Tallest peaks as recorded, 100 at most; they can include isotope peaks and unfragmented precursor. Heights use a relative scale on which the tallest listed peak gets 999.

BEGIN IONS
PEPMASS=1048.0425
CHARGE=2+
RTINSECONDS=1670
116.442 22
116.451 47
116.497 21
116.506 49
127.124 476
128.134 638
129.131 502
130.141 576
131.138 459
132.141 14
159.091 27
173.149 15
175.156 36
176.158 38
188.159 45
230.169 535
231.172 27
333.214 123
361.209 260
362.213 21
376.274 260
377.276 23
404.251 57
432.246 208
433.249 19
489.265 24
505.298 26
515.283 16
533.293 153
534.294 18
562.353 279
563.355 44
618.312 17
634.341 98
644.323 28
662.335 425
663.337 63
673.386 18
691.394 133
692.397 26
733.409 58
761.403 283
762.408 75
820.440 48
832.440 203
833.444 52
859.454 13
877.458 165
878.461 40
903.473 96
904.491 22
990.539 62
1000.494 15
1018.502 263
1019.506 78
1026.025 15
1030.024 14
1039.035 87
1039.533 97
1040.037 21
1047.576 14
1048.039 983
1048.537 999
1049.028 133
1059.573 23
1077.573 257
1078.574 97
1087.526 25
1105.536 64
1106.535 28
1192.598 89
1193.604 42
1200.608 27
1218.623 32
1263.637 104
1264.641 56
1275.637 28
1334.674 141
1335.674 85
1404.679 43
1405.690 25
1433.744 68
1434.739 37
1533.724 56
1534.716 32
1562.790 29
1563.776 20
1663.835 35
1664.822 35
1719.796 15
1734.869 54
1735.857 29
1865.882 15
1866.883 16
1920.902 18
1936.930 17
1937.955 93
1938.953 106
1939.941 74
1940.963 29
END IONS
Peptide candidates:
1. (tmt)-MATEVAADSLGEEWK(tmt) | 99%
Calculated monoisotopic mass: 2094.0709 Da | Precursor error: -0.2 ppm | Bond coverage: 14 of 14 | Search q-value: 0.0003 | Neutral mass: 2094.070 Da | Order not fixed by the main ion series: none
Interpreted peaks: [(127.124, "tag reporter"), (128.134, "tag reporter"), (129.131, "tag reporter"), (130.141, "tag reporter"), (131.138, "tag reporter"), (132.141, "tag reporter 13C"), (159.091, "immonium W"), (230.169, "tag ion"), (231.172, "tag ion 13C"), (333.214, "a(1)+"), (361.209, "b(1)+"), (362.213, "b(1)+ 13C"), (376.274, "y(1)+"), (377.276, "y(1)+ 13C"), (404.251, "a(2)+"), (432.246, "b(2)+"), (433.249, "b(2)+ 13C"), (505.298, "a(3)+"), (515.283, "b(3)-H2O+"), (533.293, "b(3)+"), (534.294, "b(3)+ 13C"), (562.353, "y(2)+"), (563.355, "y(2)+ 13C"), (634.341, "a(4)+"), (644.323, "b(4)-H2O+"), (662.335, "b(4)+"), (663.337, "b(4)+ 13C"), (673.386, "y(3)-H2O+"), (691.394, "y(3)+"), (692.397, "y(3)+ 13C"), (733.409, "a(5)+"), (761.403, "b(5)+"), (762.408, "b(5)+ 13C"), (820.440, "y(4)+"), (832.440, "b(6)+"), (833.444, "b(6)+ 13C"), (859.454, "y(5)-H2O+"), (877.458, "y(5)+"), (878.461, "y(5)+ 13C"), (903.473, "b(7)+"), (990.539, "y(6)+"), (1000.494, "b(8)-H2O+"), (1018.502, "b(8)+"), (1019.506, "b(8)+ 13C"), (1039.035, "p-H2O++"), (1039.533, "p-H2O++ 13C"), (1040.037, "p-H2O++ 13C2"), (1048.039, "p++"), (1048.537, "p++ 13C"), (1077.573, "y(7)+"), (1078.574, "y(7)+ 13C"), (1087.526, "b(9)-H2O+"), (1105.536, "b(9)+"), (1106.535, "b(9)+ 13C"), (1192.598, "y(8)+"), (1193.604, "y(8)+ 13C"), (1200.608, "b(10)-H2O+"), (1218.623, "b(10)+"), (1263.637, "y(9)+"), (1264.641, "y(9)+ 13C"), (1275.637, "b(11)+"), (1334.674, "y(10)+"), (1335.674, "y(10)+ 13C"), (1404.679, "b(12)+"), (1405.690, "b(12)+ 13C"), (1433.744, "y(11)+"), (1434.739, "y(11)+ 13C"), (1533.724, "b(13)+"), (1534.716, "b(13)+ 13C"), (1562.790, "y(12)+"), (1663.835, "y(13)+"), (1719.796, "b(14)+"), (1734.869, "y(14)+"), (1735.857, "y(14)+ 13C")]

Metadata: Organism: Gallus gallus. Conditions of this sample: strain: specific-pathogen-free chicken; material: bursa of Fabricius; fraction: 5. Proteins were proteolysed with trypsin. Fragmentation by HCD; spectra measured on Q Exactive Plus.